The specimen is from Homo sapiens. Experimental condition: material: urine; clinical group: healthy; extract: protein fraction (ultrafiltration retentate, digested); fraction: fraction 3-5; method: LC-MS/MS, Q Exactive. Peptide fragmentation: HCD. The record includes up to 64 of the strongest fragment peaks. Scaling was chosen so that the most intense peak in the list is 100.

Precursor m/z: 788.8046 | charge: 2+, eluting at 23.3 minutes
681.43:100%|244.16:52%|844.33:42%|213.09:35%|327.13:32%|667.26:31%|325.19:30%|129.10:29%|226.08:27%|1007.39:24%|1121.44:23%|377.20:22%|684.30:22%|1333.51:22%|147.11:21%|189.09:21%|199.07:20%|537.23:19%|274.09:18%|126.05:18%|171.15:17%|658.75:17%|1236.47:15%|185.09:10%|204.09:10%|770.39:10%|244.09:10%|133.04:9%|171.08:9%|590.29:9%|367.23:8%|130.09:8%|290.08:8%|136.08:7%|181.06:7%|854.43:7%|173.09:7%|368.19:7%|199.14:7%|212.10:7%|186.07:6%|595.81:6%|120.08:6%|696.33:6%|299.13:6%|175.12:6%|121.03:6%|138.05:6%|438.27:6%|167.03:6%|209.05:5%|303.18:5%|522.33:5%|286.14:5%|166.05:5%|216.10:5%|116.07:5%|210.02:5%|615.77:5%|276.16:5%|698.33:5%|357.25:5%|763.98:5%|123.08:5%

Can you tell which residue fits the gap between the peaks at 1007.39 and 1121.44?
Peak-to-peak difference 114.05; matches asparagine (N), residue mass 114.04.

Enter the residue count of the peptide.
Length: 12 residues.

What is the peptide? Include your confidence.
ENPDNYC[Carbamidomethyl]FC[Carbamidomethyl]TEK (99%)

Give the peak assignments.
* 120.08 = F immonium
* 129.10 = y1-H2O+
* 130.09 = y1-NH3+
* 133.04 = C(cam) immonium
* 136.08 = Y immonium
* 147.11 = y1+
* 216.10 = a2+
* 226.08 = b2-H2O+
* 244.09 = b2+
* 276.16 = y2+
* 327.13 = int(NPD)
* 377.20 = y3+
* 537.23 = y4+
* 658.75 = y10-NH3++
* 667.26 = y10++
* 684.30 = y5+
* 844.33 = y6+
* 1007.39 = y7+
* 1121.44 = y8+
* 1236.47 = y9+
* 1333.51 = y10+

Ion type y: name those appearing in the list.
y1, y2, y3, y4, y5, y6, y7, y8, y9 and y10.